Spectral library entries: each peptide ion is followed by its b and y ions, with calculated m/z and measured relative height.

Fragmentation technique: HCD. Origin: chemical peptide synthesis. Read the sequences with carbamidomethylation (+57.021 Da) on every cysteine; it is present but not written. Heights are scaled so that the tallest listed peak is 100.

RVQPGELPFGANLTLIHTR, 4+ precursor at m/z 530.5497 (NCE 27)
175.12 = 3 y1
269.66 = 3 b5²⁺
276.17 = 2 y2
334.18 = 7 b6²⁺
370.72 = 3 y6²⁺
384.24 = 19 b3
390.72 = 4 b7²⁺
413.23 = 9 y3
439.25 = 3 b8²⁺
447.25 = 52 y12³⁺
481.29 = 7 b4
484.95 = 2 y13³⁺
519.81 = 2 y9²⁺
526.31 = 14 y4
538.31 = 4 b5
548.32 = 17 y10²⁺
621.85 = 18 y11²⁺
639.39 = 12 y5
667.35 = 81 b6
670.38 = 100 y12²⁺
726.92 = 4 y13²⁺
740.44 = 11 y6
780.44 = 39 b7
853.53 = 2 y7
967.57 = 6 y8
1095.63 = 6 y10

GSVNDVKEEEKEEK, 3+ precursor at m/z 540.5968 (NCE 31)
145.06 = 11 b2
147.11 = 7 y1
276.16 = 8 y2
524.76 = 8 y8²⁺
533.29 = 4 y4
574.30 = 15 y9²⁺
631.81 = 17 y10²⁺
662.34 = 4 y5
672.82 = 3 b12²⁺
688.83 = 100 y11²⁺
737.34 = 3 b13²⁺
738.36 = 47 y12²⁺
791.38 = 4 y6
920.42 = 7 y7
1048.52 = 4 y8

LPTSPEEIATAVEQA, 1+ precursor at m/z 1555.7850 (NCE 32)
211.14 = 10 b2
218.11 = 8 y2
399.22 = 23 b4
625.32 = 10 b6
754.36 = 100 b7
867.45 = 33 b8
938.48 = 19 b9
1110.57 = 9 b11
1209.64 = 11 b12

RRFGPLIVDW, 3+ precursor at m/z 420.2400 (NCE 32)
205.10 = 37 y1
259.15 = 5 b4²⁺
307.68 = 6 b5²⁺
320.12 = 16 y2
364.22 = 72 b6²⁺
420.76 = 85 b7²⁺
470.30 = 23 b8²⁺
527.81 = 100 b9²⁺
727.44 = 23 b6
840.52 = 11 b7